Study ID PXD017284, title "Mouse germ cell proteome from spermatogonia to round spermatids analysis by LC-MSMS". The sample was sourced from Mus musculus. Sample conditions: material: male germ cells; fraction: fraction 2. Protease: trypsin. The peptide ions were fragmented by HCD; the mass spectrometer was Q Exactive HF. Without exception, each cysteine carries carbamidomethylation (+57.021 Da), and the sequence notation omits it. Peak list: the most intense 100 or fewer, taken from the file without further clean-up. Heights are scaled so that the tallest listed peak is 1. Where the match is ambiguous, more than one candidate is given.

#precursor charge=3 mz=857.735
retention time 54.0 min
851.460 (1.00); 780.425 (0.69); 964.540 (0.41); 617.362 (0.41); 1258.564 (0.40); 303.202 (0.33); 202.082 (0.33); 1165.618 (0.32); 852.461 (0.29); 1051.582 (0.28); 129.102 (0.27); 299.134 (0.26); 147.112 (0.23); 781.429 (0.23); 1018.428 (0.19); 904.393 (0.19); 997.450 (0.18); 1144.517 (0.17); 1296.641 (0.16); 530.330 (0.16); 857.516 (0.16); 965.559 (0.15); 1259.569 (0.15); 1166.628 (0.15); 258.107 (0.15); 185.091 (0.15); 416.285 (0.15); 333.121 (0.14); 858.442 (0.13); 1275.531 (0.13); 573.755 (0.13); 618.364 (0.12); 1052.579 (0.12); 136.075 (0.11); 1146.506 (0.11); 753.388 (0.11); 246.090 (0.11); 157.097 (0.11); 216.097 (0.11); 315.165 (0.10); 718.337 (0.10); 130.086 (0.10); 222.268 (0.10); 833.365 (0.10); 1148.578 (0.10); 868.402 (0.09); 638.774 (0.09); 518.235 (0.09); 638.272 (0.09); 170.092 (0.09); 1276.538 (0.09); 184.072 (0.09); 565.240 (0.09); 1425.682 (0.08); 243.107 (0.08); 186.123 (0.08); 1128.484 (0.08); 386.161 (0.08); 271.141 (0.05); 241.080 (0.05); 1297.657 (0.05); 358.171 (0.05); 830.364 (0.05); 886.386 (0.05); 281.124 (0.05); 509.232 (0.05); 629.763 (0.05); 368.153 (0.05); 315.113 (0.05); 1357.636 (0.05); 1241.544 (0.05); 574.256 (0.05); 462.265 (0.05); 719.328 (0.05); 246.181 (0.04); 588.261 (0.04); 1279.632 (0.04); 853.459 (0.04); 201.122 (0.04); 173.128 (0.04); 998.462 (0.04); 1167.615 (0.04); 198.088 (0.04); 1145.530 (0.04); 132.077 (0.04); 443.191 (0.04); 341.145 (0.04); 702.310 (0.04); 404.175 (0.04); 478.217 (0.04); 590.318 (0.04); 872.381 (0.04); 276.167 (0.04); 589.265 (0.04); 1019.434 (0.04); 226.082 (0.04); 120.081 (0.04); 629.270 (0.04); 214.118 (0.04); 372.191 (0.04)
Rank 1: GGTTSGKEDANQEMNSLAYSNLGVK [secure]
Modified residues: none; Molecular formula: C105H171N31O42S; Theoretical neutral mass: 2570.1919 Da; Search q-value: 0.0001; Source protein: Cbp/p300-interacting transactivator 1 (Cited1, P97769); Precursor neutral mass: 2570.183 Da; Order taken from the database: G1-T3, T4-S5, G6-E8
Matched peaks:
851.460	y8
780.425	y7
964.540	y9
617.362	y6
303.202	y3
202.082	int(NS)
1165.618	y11
852.461	y8 isotope
1051.582	y10
129.102	y1-H2O
299.134	b4-H2O
147.112	y1
781.429	y7 isotope
1018.428	b11
904.393	b10
1296.641	y12
530.330	y5
1166.628	y11 isotope
258.107	int(QE)
416.285	y4
333.121	int(MNS)
1275.531	b13
573.755	b12++
618.364	y6 isotope
1052.579	y10 isotope
136.075	imm. Y
1146.506	b12
246.090	int(MN)
216.097	b3
315.165	int(GKE)
718.337	b8
130.086	y1-NH3
833.365	b9
1148.578	y11-NH3
638.774	b13++ isotope
638.272	b13++
1276.538	b13 isotope
184.072	int(NS-H2O)
565.240	b12-NH3++
1425.682	y13
243.107	int(NQ)
186.123	int(GK)
1128.484	b12-H2O
386.161	b5-H2O
886.386	b10-H2O
629.763	b13-NH3++
315.113	int(MNS-H2O)
574.256	b12++ isotope
246.181	y2
1279.632	y12-NH3
853.459	y8 2nd isotope
201.122	int(SL)
173.128	int(SL-CO)
198.088	b3-H2O
443.191	b6-H2O
404.175	b5
1019.434	b11 isotope
629.270	b13-H2O++
Apparently also in the isolation window: GVSNVNFEDYQSVTR (2+), giving b2 157.097, y2 276.167, b4 358.171, y4 462.265, y6 753.388, y8 997.450, y9 1144.517, y10 1258.564, y11 1357.636